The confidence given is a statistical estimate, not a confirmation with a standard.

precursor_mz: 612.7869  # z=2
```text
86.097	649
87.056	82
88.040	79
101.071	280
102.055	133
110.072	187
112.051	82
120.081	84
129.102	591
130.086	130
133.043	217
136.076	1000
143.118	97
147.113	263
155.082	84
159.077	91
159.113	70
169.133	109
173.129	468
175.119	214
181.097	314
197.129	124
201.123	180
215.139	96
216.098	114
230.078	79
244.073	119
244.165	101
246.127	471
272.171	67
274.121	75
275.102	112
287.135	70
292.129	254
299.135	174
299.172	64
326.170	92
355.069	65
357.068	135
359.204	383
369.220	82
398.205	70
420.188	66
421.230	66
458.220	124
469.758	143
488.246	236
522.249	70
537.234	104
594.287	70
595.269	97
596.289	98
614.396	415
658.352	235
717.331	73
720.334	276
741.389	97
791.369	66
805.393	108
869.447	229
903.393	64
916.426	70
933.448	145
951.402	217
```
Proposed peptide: YQQM(ox)GIEPSR
Estimated confidence: 99%
Precursor error: -1.0 ppm | Share of listed intensity explained: 40% | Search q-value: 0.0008 | Protein match: AAA family ATPase (GL50803_0016867, A8BUY7) | Residues the ladder does not order: Y1-Q2, G5-I6, P8-S9
Annotated peaks: 175.119 (y1), 359.204 (y3), 488.246 (y4), 658.352 (y6), 805.393 (y7), 933.448 (y8), 292.129 (b2), 420.188 (b3), 741.389 (y7-CH4SO), 869.447 (y8-CH4SO), 916.426 (y8-NH3), 458.220 (y8-H2O++), 522.249 (y9-H2O++), 274.121 (b2-H2O), 275.102 (b2-NH3), 86.097 (imm L/I), 101.071 (imm Q), 102.055 (imm E), 136.076 (imm Y)

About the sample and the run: This one is from Giardia lamblia ATCC 50803. Sample details: material: trophozoite cells; medium: TYI-S-33; strain: WB-C6; genotype: parental, metronidazole sensitive. Protein cleavage by trypsin. For these measurements the instrument was Q Exactive Plus and fragmentation was done by HCD.